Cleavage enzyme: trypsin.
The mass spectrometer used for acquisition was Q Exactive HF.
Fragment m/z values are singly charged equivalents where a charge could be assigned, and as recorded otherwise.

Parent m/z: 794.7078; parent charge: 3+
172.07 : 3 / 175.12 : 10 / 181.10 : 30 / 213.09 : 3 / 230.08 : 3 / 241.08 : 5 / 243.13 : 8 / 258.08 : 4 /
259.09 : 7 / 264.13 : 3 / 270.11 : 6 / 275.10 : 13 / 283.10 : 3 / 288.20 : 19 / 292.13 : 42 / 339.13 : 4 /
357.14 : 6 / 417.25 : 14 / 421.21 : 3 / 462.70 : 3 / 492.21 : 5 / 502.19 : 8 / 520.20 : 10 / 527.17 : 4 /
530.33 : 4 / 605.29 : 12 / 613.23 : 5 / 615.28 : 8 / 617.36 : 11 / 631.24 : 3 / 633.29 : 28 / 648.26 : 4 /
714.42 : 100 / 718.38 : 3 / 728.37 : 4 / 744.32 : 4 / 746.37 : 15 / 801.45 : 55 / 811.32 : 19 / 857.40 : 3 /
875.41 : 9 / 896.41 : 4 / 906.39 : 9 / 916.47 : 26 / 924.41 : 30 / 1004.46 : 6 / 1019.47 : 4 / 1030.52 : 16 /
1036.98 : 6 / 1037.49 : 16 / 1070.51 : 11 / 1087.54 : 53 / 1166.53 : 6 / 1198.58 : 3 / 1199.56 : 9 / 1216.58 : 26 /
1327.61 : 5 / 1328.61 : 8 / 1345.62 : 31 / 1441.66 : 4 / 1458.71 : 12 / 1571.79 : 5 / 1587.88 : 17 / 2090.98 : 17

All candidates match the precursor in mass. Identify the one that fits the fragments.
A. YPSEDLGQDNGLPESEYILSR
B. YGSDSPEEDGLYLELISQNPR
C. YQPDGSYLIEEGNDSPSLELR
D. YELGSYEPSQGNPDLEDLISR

C, namely YQPDGSYLIEEGNDSPSLELR. In terms of matched b and y ions, the counts are 1 for A, 1 for B, 21 for C and 1 for D.

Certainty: near certain, 99%
Marked peaks: 172.07 internal-GN; 175.12 y1; 213.09 internal-PD; 230.08 internal-ND; 241.08 internal-EE-H2O; 243.13 internal-IE; 259.09 internal-EE; 264.13 a2; 270.11 internal-PDG; 275.10 b2-NH3; 288.20 y2; 292.13 b2; 357.14 internal-PDGS; 417.25 y3; 421.21 internal-GSYL; 520.20 internal-PDGSY; 530.33 y4; 617.36 y5; 631.24 b6-NH3; 633.29 internal-PDGSYL; 648.26 b6; 714.42 y6; 801.45 y7; 811.32 b7; 896.41 a8; 906.39 b8-H2O; 916.47 y8; 924.41 b8; 1019.47 b9-H2O; 1030.52 y9; 1037.49 b9; 1070.51 y10-NH3; 1087.54 y10; 1166.53 b10; 1198.58 y11-H2O; 1199.56 y11-NH3; 1216.58 y11; 1327.61 y12-H2O; 1328.61 y12-NH3; 1345.62 y12; 1458.71 y13; 1571.79 y14; 2090.98 y19